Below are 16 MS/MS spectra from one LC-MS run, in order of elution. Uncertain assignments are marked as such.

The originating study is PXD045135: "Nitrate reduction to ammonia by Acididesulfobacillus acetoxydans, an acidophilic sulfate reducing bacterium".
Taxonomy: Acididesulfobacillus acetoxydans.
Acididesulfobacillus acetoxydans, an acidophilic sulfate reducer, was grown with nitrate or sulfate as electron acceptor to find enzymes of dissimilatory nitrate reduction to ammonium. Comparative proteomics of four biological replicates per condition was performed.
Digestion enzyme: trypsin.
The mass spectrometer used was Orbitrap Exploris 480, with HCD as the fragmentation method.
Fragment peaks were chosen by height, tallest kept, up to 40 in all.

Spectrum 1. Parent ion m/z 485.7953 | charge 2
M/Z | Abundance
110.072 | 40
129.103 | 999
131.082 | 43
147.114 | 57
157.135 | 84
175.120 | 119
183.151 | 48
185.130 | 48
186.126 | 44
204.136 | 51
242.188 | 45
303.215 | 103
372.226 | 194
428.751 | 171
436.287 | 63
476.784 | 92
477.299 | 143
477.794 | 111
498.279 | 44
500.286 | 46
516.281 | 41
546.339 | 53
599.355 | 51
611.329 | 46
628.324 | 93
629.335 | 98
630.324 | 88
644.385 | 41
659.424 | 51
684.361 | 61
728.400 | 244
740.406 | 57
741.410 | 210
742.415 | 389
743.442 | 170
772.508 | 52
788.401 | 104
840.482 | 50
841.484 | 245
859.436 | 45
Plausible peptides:
* IKEVQPAGK as its M+1 isotope, 99%
Intensity explained: 42% | Precursor neutral mass: 969.576 Da (M+1 peak)
Interpreted peaks: y1-H2O = 129.103, y1 = 147.114, y2-H2O = 186.126, y2 = 204.136, b2 = 242.188, y4 = 372.226, y8²⁺ = 428.751, precursor-NH3²⁺ = 476.784, y5 = 500.286, y6 = 599.355, y7 = 728.400

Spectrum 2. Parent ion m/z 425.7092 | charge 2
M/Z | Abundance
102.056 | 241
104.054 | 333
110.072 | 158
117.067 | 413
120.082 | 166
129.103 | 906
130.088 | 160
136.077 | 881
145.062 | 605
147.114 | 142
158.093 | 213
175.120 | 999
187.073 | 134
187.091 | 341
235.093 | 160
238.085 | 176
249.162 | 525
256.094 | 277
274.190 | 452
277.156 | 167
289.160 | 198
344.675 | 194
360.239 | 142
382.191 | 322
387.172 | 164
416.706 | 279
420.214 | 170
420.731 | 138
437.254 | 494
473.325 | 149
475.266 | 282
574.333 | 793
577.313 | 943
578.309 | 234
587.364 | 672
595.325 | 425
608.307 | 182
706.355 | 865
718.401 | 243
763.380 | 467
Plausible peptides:
* SGE[-18.0106]GTYVR, 55%
* SGEGT[-18.0106]YVR, 30%
Precursor neutral mass: 849.404 Da
Interpreted peaks for the first candidate: a2 = 117.067, Imm-Y = 136.077, b2 = 145.062, y1-NH3 = 158.093, y1 = 175.120, b3-H2O = 238.085, b3 = 256.094, y2 = 274.190, y5-H2O²⁺ = 289.160, y6-H2O²⁺ = 344.675, y7²⁺ = 382.191, precursor-H2O²⁺ = 416.706, y3 = 437.254, y5-H2O = 577.313, y5 = 595.325, y6 = 706.355, y7 = 763.380

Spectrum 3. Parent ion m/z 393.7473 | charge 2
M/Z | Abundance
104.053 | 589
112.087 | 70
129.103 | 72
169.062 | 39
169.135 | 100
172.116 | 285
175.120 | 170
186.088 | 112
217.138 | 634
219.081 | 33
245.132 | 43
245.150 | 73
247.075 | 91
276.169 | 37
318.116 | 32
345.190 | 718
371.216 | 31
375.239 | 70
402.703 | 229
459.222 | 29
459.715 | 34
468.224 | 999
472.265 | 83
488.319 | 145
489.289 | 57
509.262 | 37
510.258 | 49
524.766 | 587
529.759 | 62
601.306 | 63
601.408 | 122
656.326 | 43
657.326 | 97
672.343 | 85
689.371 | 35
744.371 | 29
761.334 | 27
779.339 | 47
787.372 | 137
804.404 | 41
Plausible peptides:
* GQILVTR, 85%
* none of these, 15%
Intensity explained: 12% | Precursor neutral mass: 785.480 Da
Interpreted peaks: Imm-R-NH3 = 112.087, b2-NH3 = 169.062, y1 = 175.120, b2 = 186.088, y2 = 276.169, y3 = 375.239, y4 = 488.319, y5 = 601.408

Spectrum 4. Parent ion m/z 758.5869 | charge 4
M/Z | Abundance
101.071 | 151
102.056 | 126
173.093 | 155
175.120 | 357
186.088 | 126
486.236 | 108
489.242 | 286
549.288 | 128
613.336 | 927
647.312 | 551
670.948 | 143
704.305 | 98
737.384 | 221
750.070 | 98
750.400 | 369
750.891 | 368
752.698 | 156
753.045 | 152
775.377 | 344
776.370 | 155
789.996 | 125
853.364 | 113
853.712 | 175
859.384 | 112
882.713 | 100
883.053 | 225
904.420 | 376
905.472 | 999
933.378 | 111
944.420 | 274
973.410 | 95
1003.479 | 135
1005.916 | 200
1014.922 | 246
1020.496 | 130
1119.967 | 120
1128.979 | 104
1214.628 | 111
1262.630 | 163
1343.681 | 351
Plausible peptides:
* EAGQAQMNKGAGTSAEETTQVEQGTGAEGR + a potassium ion in place of a proton (+37.956 Da) (site open), 40%
* none of these, 60%
Precursor neutral mass: 3030.318 Da
Interpreted peaks: Imm-Q = 101.071, a1 = 102.056, a2 = 173.093, y1 = 175.120, internal GAG = 186.088, y5 = 489.242, y7 = 647.312, y8 = 775.377, y26³⁺ = 882.713, y26³⁺ M+1 = 883.053, y9 = 904.420, y28³⁺ = 944.420, y19²⁺ = 973.410, y10 = 1003.479, b20-H2O²⁺ = 1005.916, b20²⁺ = 1014.922, b22-H2O²⁺ = 1119.967, b22²⁺ = 1128.979

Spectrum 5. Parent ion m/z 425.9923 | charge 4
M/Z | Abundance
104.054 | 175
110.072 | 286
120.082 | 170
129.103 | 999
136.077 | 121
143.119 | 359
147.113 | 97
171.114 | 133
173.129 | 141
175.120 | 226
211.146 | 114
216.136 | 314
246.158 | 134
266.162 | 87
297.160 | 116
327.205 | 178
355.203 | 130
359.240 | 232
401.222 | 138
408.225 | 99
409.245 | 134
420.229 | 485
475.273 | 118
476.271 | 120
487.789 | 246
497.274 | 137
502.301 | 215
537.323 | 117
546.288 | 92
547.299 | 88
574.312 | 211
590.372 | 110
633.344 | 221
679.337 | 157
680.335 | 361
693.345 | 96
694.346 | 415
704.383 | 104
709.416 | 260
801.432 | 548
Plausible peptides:
* SIT[-18.0106]AAAMVHKHNVIAR, 50%
* S[-18.0106]ITAAAMVHKHNVIAR, 30%
* none of these, 20%
Precursor neutral mass: 1699.940 Da
Interpreted peaks for the first candidate: Imm-M = 104.054, Imm-H = 110.072, a2 = 173.129, y1 = 175.120, y2 = 246.158, internal T[-18.0106]AAA = 297.160, a4 = 327.205, b4 = 355.203, y3 = 359.240, b5-H2O = 408.225, y8²⁺ = 487.789, b6 = 497.274, y9²⁺ = 537.323, y6 = 709.416

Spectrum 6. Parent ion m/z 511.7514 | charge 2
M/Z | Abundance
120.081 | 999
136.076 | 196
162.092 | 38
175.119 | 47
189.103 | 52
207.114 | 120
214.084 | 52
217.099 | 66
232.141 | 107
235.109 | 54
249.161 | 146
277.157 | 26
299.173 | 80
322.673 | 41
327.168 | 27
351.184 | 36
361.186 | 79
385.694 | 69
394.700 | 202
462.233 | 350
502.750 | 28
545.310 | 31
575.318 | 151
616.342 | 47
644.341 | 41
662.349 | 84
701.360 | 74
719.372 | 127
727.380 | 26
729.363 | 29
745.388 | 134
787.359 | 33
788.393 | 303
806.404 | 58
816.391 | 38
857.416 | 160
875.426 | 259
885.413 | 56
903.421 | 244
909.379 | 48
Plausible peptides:
* FSS[-18.0106]GSLTEGR, 60%
* FSSGS[-18.0106]LTEGR, 30%
* none of these, 10%
Precursor neutral mass: 1021.488 Da
Interpreted peaks for the first candidate: Imm-F = 120.081, y1 = 175.119, a2 = 207.114, internal SS[-18.0106]G = 214.084, b2-H2O = 217.099, y2 = 232.141, b2 = 235.109, y6-H2O²⁺ = 322.673, internal S[-18.0106]GSL = 327.168, y7-H2O²⁺ = 351.184, y3 = 361.186, y8-H2O²⁺ = 385.694, y8²⁺ = 394.700, y4 = 462.233, precursor-H2O²⁺ = 502.750, y5 = 575.318, y6-H2O = 644.341, y6 = 662.349, y7-H2O = 701.360, y7 = 719.372, y8 = 788.393, y9-H2O = 857.416, y9 = 875.426

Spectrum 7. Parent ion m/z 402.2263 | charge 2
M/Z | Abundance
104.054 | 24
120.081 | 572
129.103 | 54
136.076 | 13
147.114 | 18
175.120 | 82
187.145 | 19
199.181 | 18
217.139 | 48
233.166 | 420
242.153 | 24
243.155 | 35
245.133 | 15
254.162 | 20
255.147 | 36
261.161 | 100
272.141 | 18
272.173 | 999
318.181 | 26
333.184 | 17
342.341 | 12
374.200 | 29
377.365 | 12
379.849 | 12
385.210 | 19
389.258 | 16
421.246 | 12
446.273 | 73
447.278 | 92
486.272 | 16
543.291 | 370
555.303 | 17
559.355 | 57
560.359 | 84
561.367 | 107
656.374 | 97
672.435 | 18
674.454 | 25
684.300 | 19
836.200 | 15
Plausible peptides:
* FLGVDPR, 95%
Intensity explained: 75% | Precursor neutral mass: 802.438 Da
Interpreted peaks: Imm-F = 120.081, y1 = 175.120, a2 = 233.166, y2-H2O = 254.162, y2-NH3 = 255.147, b2 = 261.161, y2 = 272.173, b3 = 318.181, internal LGVD = 385.210, y4 = 486.272, y5 = 543.291, y6 = 656.374

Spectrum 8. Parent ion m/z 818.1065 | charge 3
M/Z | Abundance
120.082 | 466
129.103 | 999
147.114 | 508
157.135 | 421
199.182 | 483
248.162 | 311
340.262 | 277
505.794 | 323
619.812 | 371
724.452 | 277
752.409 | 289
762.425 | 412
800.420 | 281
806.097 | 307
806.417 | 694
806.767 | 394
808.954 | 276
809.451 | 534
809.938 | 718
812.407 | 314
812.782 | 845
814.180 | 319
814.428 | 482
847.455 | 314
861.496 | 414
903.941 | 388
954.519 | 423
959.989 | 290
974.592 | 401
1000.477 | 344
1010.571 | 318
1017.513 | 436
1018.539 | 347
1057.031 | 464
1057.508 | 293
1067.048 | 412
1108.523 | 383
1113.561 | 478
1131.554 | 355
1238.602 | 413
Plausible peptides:
* LLLAGGIKEN[+0.9840]GFPEDGPAEKGNPK, 40%
* none of these, 60%
Precursor neutral mass: 2451.298 Da
Interpreted peaks: Imm-F = 120.082, y1-H2O = 129.103, y1 = 147.114, a2 = 199.182, b3 = 340.262, b10²⁺ = 505.794, y12²⁺ = 619.812, precursor-NH3³⁺ = 812.407, b10 = 1010.571, y21²⁺ = 1057.031, y22²⁺ = 1113.561, y12 = 1238.602

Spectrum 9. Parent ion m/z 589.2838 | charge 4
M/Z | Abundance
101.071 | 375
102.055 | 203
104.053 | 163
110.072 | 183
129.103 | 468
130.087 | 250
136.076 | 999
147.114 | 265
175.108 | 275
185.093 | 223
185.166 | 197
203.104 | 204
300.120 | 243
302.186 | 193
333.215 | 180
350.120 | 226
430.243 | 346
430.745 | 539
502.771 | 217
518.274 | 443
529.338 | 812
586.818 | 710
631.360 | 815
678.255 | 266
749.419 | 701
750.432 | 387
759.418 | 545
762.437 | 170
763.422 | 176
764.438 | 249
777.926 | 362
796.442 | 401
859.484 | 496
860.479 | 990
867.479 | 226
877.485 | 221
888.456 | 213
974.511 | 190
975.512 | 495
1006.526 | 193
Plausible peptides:
* MW[+31.9898]VNDYNNLPAHAPFGGYKK, 35%
* none of these, 65%
Precursor neutral mass: 2353.106 Da
Interpreted peaks: Imm-M = 104.053, Imm-H = 110.072, y1-H2O = 129.103, y1-NH3 = 130.087, Imm-Y = 136.076, y1 = 147.114, b2 = 350.120, y9²⁺ = 502.771, y11²⁺ = 586.818, b5 = 678.255, y7 = 796.442, y8 = 867.479

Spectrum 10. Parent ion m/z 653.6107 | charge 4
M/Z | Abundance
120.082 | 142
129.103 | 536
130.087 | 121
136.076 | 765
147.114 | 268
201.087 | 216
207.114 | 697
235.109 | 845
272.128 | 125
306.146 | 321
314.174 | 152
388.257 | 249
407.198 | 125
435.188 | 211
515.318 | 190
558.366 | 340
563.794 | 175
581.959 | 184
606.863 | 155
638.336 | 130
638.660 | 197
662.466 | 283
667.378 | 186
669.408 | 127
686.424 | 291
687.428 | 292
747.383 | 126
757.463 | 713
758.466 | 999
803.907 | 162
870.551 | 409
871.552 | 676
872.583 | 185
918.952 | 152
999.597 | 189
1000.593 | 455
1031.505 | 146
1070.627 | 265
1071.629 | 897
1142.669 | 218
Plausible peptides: none found
Precursor neutral mass: 2610.414 Da

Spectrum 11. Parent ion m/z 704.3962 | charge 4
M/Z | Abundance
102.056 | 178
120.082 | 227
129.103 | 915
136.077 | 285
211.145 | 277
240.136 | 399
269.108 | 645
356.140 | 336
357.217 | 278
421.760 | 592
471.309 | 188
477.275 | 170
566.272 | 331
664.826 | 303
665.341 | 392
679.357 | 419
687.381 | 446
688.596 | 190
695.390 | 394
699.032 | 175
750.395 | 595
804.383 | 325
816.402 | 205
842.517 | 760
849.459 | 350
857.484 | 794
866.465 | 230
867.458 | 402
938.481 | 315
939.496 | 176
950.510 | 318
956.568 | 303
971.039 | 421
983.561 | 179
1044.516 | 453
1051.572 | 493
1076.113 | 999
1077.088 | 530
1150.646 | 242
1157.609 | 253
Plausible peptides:
* IKN[+0.9840]LEVNGKPVKDTDVLTVAINNYR, 45%
* IKNLEVN[+0.9840]GKPVKDTDVLTVAINNYR, 35%
* IKNLEVNGKPVKDTDVLTVAINNYR as its M+1 isotope, 5%
* none of these, 15%
Precursor neutral mass: 2813.556 Da
Interpreted peaks for the first candidate: Imm-E = 102.056, Imm-Y = 136.077, b3 = 357.217, y4 = 566.272, y5 = 679.357, y6 = 750.395, y7 = 849.459, y8 = 950.510, b18²⁺ = 983.561

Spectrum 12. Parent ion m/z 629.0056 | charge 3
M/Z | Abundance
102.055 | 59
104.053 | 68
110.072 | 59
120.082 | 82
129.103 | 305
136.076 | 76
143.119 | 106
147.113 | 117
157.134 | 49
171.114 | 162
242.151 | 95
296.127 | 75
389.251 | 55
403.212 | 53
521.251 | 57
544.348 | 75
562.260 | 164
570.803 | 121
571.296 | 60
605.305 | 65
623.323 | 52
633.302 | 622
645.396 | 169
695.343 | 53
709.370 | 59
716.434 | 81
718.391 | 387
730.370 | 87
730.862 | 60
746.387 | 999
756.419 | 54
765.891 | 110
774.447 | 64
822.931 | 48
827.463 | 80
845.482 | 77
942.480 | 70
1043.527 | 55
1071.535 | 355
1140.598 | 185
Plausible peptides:
* GLALAAT[-18.0106]ESNMQDLVNKK, 15%
* GLALAATES[-18.0106]NMQDLVNKK, 15%
* GLALAATE[-18.0106]SNMQDLVNKK, 10%
* none of these, 60%
Precursor neutral mass: 1883.995 Da
Interpreted peaks for the first candidate: Imm-E = 102.055, Imm-M = 104.053, y1-H2O = 129.103, a2 = 143.119, y1 = 147.113, b2 = 171.114, b3 = 242.151, y3 = 389.251, precursor-NH3³⁺ = 623.323, y6 = 716.434, y13²⁺ = 730.370, y14²⁺ = 765.891, y7-NH3 = 827.463

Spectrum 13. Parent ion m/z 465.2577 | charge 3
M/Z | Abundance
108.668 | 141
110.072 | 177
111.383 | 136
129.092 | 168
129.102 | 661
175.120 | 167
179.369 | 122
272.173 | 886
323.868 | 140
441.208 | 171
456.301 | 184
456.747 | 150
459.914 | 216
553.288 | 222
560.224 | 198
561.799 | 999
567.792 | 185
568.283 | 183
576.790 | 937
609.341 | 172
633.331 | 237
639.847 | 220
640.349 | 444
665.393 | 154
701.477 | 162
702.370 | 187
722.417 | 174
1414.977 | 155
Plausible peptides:
* KLPSALFVIDPR with a calcium ion in place of two protons (+37.947 Da) (unlocalised), 40%
* none of these, 60%
Precursor neutral mass: 1392.751 Da
Interpreted peaks: y1 = 175.120, y2 = 272.173, b10-NH3²⁺ = 553.288, b10²⁺ = 561.799, y10-H2O²⁺ = 567.792, y10-NH3²⁺ = 568.283, y10²⁺ = 576.790, y11²⁺ = 633.331

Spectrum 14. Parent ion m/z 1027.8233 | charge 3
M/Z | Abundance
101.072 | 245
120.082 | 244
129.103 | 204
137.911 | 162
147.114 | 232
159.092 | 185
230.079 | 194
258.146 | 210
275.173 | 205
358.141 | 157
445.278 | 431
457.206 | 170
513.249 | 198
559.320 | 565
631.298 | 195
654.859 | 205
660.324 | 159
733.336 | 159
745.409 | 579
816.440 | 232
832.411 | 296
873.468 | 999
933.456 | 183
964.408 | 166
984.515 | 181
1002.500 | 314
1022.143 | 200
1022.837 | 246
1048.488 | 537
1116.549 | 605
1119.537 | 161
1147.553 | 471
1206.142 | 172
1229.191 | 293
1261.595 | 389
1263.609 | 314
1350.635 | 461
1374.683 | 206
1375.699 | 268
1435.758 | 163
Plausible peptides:
* AT[-18.0106]FKDGMVTDVGGINDQSFNEGAWNGLQK, 50%
* ATFKD[-18.0106]GMVTDVGGINDQSFNEGAWNGLQK, 35%
* none of these, 15%
Precursor neutral mass: 3080.448 Da
Interpreted peaks for the first candidate: Imm-Q = 101.072, Imm-F = 120.082, y1-H2O = 129.103, y1 = 147.114, Imm-W = 159.092, internal ND = 230.079, y2-NH3 = 258.146, y2 = 275.173, y4 = 445.278, y5 = 559.320, b13²⁺ = 631.298, b7 = 733.336, y6 = 745.409, y7 = 816.440, b8 = 832.411, y8 = 873.468, b9 = 933.456, y9-H2O = 984.515, y9 = 1002.500, precursor-NH3³⁺ = 1022.143, b10 = 1048.488, y10 = 1116.549, b11 = 1147.553, b13 = 1261.595, y11 = 1263.609, y12 = 1350.635, b14 = 1374.683

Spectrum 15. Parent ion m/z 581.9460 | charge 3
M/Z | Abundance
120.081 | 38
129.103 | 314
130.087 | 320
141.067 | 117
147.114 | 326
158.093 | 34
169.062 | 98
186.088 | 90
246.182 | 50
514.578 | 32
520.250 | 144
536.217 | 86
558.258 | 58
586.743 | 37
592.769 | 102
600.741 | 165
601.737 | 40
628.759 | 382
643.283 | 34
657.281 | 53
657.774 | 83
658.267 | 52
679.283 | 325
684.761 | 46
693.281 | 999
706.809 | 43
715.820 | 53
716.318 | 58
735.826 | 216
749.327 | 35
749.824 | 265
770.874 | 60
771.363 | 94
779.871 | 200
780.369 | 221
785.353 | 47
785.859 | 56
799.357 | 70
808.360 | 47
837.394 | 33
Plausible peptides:
* ANPYVFWPQDEIVK and a calcium ion in place of two protons (+37.947 Da), position not fixed by the fragments, 35%
* none of these, 65%
Precursor neutral mass: 1742.816 Da
Interpreted peaks: Imm-F = 120.081, y1-H2O = 129.103, y1-NH3 = 130.087, y1 = 147.114, a2 = 158.093, b2-NH3 = 169.062, b2 = 186.088, y2 = 246.182, y12³⁺ = 520.250, y13³⁺ = 558.258, y12-H2O²⁺ = 770.874, y12-NH3²⁺ = 771.363, y12²⁺ = 779.871, y12²⁺ M+1 = 780.369

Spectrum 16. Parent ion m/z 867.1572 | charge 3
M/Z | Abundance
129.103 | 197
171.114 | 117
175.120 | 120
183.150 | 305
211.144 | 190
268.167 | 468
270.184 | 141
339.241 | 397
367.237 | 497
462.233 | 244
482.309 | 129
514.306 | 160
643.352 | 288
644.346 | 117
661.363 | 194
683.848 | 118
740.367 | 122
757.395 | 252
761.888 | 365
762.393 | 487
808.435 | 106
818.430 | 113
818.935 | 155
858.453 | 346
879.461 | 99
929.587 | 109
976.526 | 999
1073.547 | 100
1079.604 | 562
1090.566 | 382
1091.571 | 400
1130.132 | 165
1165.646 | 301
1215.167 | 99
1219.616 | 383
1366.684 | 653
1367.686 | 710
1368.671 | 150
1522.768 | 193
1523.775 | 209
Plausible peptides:
* GLVATPDDVR[+0.9840]ETVFGLPLHVPPLR, 30%
* none of these, 70%
Precursor neutral mass: 2598.450 Da
Interpreted peaks: b2 = 171.114, y1 = 175.120, b3 = 270.184, y4 = 482.309, y19²⁺ = 1079.604, y20²⁺ = 1130.132, y21²⁺ = 1165.646, y22²⁺ = 1215.167